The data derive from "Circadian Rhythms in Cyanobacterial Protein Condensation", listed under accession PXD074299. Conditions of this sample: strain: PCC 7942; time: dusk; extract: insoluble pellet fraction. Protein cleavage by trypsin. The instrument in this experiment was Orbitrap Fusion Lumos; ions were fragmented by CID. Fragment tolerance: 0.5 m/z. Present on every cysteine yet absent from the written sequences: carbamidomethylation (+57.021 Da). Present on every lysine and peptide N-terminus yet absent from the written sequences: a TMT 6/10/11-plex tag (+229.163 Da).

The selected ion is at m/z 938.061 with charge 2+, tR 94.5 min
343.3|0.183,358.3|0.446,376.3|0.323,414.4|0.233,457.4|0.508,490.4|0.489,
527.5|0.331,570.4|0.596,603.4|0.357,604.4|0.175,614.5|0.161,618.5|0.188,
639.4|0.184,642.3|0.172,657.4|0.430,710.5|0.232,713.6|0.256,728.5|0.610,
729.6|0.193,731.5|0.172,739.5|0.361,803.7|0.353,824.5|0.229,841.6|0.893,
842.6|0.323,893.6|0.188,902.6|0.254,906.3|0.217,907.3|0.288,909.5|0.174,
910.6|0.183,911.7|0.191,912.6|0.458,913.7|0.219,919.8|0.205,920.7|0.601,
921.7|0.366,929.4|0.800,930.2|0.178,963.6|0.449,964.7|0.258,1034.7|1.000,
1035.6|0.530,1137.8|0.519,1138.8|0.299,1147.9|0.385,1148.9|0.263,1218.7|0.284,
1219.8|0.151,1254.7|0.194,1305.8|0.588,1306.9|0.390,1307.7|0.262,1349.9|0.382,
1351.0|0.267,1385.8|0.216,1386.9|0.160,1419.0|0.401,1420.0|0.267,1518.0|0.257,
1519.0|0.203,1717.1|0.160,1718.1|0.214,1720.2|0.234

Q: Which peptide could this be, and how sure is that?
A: QVLSAIACSILNK
Probability correct: 99%

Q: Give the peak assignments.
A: b1 at 358.3; y1 at 376.3; b2 at 457.4; y2 at 490.4; b3 at 570.4; y3 at 603.4; y3 M+1 at 604.4; b4-H2O at 639.4; b4 at 657.4; b5-H2O at 710.5; b5 at 728.5; b5 M+1 at 729.6; y5 at 803.7; b6-NH3 at 824.5; b6 at 841.6; b6 M+1 at 842.6; b7 at 912.6; b7 M+1 at 913.7; precursor-H2O²⁺ at 929.4; y6 at 963.6; y6 M+1 at 964.7; y7 at 1034.7; y7 M+1 at 1035.6; y8 at 1147.9; y8 M+1 at 1148.9; y9 at 1218.7; y9 M+1 at 1219.8; b10-H2O at 1254.7; y10 at 1305.8; y10 M+1 at 1306.9; b11 at 1385.8; b11 M+1 at 1386.9; y11 at 1419.0; y11 M+1 at 1420.0; y12 at 1518.0; y12 M+1 at 1519.0

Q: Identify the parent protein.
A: ATPase (Synpcc7942_2109, Q31LD0), residues 18 to 30 (not unique: other genes encoding it, 1).

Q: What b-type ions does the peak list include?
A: b1, b2, b3, b4, b5, b6, b7 and b11.

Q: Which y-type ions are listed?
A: y1, y2, y3, y5, y6, y7, y8, y9, y10, y11 and y12.

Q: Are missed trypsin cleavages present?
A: Zero missed sites.